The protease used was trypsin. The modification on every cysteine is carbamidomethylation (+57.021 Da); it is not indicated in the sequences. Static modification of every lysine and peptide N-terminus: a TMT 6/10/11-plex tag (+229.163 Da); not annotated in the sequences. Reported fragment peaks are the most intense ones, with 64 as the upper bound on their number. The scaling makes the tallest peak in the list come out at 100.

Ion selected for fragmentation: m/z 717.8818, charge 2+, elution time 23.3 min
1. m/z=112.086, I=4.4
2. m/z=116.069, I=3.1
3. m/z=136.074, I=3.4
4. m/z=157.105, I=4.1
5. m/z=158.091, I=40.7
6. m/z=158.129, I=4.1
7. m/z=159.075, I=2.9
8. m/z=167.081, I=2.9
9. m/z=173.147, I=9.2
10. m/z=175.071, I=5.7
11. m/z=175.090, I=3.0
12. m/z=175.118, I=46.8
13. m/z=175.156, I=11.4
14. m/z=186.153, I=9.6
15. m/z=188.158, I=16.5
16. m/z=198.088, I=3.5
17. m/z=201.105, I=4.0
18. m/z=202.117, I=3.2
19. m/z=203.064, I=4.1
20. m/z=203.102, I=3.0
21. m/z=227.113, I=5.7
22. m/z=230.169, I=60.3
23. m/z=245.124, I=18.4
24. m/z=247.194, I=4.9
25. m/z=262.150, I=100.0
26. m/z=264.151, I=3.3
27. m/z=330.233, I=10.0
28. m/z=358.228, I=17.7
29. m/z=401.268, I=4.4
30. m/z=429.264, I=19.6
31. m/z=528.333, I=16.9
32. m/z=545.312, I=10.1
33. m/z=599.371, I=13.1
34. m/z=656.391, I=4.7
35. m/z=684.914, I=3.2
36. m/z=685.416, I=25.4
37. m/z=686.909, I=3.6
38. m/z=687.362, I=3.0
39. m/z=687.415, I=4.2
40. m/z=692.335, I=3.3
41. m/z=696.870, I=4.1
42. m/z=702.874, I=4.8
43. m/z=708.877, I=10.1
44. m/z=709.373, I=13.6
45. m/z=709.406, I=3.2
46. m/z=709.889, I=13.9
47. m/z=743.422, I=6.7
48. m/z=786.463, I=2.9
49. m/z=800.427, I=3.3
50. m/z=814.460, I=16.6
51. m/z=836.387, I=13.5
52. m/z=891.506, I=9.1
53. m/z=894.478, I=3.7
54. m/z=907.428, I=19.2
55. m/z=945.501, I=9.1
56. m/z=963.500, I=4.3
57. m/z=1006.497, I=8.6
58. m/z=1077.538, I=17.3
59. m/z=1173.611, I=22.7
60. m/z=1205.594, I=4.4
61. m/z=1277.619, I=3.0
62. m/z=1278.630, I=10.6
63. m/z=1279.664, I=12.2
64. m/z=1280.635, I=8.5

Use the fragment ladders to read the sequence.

Taking the precursor at m/z 717.8818 with its charge of 2+, we get a neutral mass of 1433.749 Da.

y series, C-terminal end first, starting from the mass of water plus a proton (19.018):
y1 175.118: +156.100 = R
y2 262.150: +87.032 = S
y 692.335: +430.185 = a gap, left open
y 836.387: +144.052 = a gap consistent with G + S
y 907.428: +71.041 = A
y 1006.497: +99.069 = V
y 1077.538: +71.041 = A
Step from the final y ion to the whole peptide (MH+): 357.22 = Q with the terminal +229.16

We read the b series from the N-terminus, starting from a proton (1.007):
b1 358.228: +357.221 = Q with the terminal +229.16
b2 429.264: +71.036 = A
b3 528.333: +99.069 = V
b4 599.371: +71.038 = A
b5 656.391: +57.020 = G
b6 743.422: +87.031 = S
b7 814.460: +71.038 = A
b8 945.501: +131.041 = M
b10 1173.611: +228.110 = a gap consistent with D + L/I, or E + V, or M + P
Delta (MH+ - H2O - last b): 243.13 = a gap consistent with R + S

So far the sequence reads QAVAGSAM<228.110>SR, with masses in place of the unread parts.

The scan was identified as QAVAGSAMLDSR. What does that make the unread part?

LD accounts for the 228.110 gap (calc. 228.111).
Peptide mass: 1433.750 Da (calculated).

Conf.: 0.99
What each peak is: 112.086 immonium R-NH3 | 158.091 y1-NH3 | 159.075 int SA | 175.071 int DS-CO | 175.118 y1 | 203.064 int DS | 230.169 tag ion | 245.124 y2-NH3 | 262.150 y2 | 330.233 a1 | 358.228 b1 | 401.268 a2 | 429.264 b2 | 528.333 b3 | 599.371 b4 | 656.391 b5 | 692.335 y6 | 708.877 precursor-H2O 2+ | 709.373 precursor-NH3 2+ | 743.422 b6 | 786.463 a7 | 814.460 b7 | 836.387 y8 | 907.428 y9 | 945.501 b8 | 1006.497 y10 | 1077.538 y11 | 1173.611 b10